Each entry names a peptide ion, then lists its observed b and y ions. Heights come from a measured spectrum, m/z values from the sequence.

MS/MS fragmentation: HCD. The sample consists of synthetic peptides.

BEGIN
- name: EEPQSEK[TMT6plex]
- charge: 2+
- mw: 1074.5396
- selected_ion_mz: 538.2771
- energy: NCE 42
   Product m/z          Abund            Ion
--------------------------------------------
      592.3503            999             y3
      376.2757            420             y1
      720.4089            250             y4
      505.3183            230             y2
      409.2345            170          y5^2+
      817.4617            100             y5
END

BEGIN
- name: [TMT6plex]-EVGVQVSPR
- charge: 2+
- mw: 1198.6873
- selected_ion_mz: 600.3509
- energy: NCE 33
   Product m/z          Abund            Ion
--------------------------------------------
      359.2128            999             b1
      742.4297            989             b5
      841.4981            839             b6
      614.3711            490             b4
      458.2812            460             b2
      928.5301            440             b7
      175.1190            330             y1
      272.1717            310             y2
      515.3027            280             b3
      371.7140            230          y7^2+
      586.3307            160             y5
      685.3992             80             y6
END

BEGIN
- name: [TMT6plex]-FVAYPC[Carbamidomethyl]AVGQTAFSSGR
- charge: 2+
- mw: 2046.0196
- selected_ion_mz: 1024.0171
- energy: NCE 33
   Product m/z          Abund            Ion
--------------------------------------------
      547.3442            999             b3
      377.2386            819             b1
     1337.6267            799            y13
      476.3070            739             b2
      710.4075            460             b4
     1571.7271            190            y15
      175.1190            170             y1
      910.4377            160             y9
     1500.6899            160            y14
     1009.5061            100            y10
     1080.5432            100            y11
     1240.5739             90            y12
      406.2045             80             y4
     1038.5280             80             b7
     1670.7955             80            y16
      624.3100             70             y6
      967.4909             70             b6
      725.3577             60             y7
     1137.5964             60             b8
      319.1725             50             y3
      553.2729             50             y5
     1641.8297             40            b13
      853.4163             30             y8
     1872.9152             30            b16
      232.1404             20             y2
END